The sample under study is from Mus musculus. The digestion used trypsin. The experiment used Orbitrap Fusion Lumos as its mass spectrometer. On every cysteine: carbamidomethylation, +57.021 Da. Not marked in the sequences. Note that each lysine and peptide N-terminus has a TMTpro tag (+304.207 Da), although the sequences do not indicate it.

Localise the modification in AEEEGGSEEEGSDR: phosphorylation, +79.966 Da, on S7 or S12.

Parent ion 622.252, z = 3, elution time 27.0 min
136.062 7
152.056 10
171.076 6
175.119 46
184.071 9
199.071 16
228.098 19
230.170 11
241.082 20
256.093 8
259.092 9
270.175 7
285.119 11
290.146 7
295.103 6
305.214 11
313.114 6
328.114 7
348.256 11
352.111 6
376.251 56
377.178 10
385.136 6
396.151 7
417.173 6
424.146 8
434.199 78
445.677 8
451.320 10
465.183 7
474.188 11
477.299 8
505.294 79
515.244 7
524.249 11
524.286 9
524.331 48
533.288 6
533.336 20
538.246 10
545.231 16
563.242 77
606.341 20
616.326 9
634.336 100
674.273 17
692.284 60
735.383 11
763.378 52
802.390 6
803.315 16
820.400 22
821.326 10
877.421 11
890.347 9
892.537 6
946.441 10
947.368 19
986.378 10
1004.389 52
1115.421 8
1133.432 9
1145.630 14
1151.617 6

The modification is placed on S7, which gives AEEEGGS[Phospho]EEEGSDR. The assignment to S7 agrees with y4 at 434.199, y5 at 563.242 and y6 at 692.284, while the assignment to S12 does not.

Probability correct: 0.99
Ion assignments: 634.336 is b3 | 505.294 is b2 | 434.199 is y4 | 563.242 is y5 | 692.284 is y6 | 376.251 is b1 | 763.378 is b4 | 1004.389 is y10-H3PO4 | 175.119 is y1 | 820.400 is b5 | 241.082 is internal-EE-H2O | 606.341 is a3 | 947.368 is y9-H3PO4 | 674.273 is y6-H2O | 545.231 is y5-H2O | 803.315 is y7-H2O | 348.256 is a1 | 305.214 is tag ion | 474.188 is y9-H3PO4++ | 735.383 is a4 | 877.421 is b6 | 946.441 is b7-H3PO4 | 377.178 is y3 | 821.326 is y7 | 1133.432 is y11-H3PO4 | 616.326 is b3-H2O | 259.092 is internal-EE | 890.347 is y8-H3PO4 | 477.299 is a2 | 445.677 is y8-H3PO4++ | 290.146 is y2 | 802.390 is b5-H2O | 417.173 is y4-NH3